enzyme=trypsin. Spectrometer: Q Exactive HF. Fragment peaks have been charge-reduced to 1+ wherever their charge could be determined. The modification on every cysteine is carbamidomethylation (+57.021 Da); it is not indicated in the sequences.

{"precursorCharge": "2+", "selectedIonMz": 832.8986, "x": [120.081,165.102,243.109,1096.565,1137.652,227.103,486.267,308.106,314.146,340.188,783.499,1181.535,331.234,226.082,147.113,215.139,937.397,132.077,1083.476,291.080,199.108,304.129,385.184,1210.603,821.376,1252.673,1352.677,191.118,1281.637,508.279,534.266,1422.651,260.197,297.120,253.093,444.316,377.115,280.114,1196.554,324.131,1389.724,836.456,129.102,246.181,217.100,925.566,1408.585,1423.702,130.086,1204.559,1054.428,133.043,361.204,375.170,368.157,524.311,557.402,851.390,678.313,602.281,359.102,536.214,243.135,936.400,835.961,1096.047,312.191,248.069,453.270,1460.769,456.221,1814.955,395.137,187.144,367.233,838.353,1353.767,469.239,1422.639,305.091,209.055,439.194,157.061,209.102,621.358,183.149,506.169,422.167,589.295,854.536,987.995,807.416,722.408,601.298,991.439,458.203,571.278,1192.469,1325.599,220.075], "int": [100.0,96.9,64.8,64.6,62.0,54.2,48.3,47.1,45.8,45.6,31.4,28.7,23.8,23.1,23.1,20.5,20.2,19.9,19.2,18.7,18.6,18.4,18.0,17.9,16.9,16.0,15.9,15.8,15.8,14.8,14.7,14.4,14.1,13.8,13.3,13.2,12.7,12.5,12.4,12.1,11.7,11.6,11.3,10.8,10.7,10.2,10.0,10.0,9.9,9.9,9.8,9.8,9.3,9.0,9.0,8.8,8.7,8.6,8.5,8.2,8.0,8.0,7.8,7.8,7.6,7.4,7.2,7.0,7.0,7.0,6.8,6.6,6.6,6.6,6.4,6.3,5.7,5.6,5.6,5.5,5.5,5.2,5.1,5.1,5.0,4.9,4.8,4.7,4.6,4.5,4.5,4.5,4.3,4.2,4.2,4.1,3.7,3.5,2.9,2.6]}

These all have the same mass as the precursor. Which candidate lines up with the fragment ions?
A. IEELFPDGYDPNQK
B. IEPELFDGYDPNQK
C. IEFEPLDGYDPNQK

The answer is B. The b and y ions that match come to 7 for A, 12 for B and 7 for C.

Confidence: probable, 90%
Peak identities:
147.11,y1
486.27,y4
601.30,y5
821.38,y7
936.40,y8
1083.48,y9
1196.55,y10
1325.60,y11
1422.65,y12
243.14,b2
340.19,b3
469.24,b4
129.10,y1-18
130.09,y1-17
215.14,a2
312.19,a3
602.28,internal PELFD
120.08,imm F